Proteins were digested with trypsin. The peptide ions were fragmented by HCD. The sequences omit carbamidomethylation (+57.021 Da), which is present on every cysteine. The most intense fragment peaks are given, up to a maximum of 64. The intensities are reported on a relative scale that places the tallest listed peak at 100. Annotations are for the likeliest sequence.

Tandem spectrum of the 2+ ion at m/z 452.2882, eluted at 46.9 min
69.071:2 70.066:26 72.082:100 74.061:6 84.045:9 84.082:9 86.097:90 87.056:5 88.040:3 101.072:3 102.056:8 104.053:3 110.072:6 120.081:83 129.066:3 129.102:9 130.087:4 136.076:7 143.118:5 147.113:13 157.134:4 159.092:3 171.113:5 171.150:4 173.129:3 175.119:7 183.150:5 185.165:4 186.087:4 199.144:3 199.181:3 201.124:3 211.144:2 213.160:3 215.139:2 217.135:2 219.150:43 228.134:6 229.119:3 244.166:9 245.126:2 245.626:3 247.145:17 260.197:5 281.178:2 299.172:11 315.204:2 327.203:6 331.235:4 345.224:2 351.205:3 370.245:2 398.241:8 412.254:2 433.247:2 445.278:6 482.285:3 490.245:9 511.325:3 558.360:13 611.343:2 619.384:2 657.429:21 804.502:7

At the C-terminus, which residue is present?
Lysine [K].

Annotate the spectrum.
- 147.11: y1
- 260.20: y2
- 331.24: y3
- 445.28: y4
- 558.36: y5
- 657.43: y6
- 804.50: y7
- 247.15: b2
- 129.10: y1-H2O
- 130.09: y1-NH3
- 219.15: a2
- 185.17: VL-CO internal
- 186.09: NA internal
- 213.16: VL internal
- 228.13: LN internal
- 299.17: LNA internal
- 327.20: VLN internal
- 398.24: VLNA internal
- 412.25: LNAL internal
- 72.08: V immonium
- 84.08: K-NH3 immonium
- 86.10: L/I immonium
- 87.06: N immonium
- 120.08: F immonium

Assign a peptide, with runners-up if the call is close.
{"VFVLNALK": "firm"}

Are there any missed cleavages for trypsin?
No site was missed.

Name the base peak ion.
m/z 72.082 = V immonium; the immonium ion of valine.

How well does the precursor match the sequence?
Theoretical m/z = 452.2867, thus error = +3.2 ppm.

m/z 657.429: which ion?
The peak at m/z 657.429 is y6: the last 6 residues (VLNALK), charge 1+.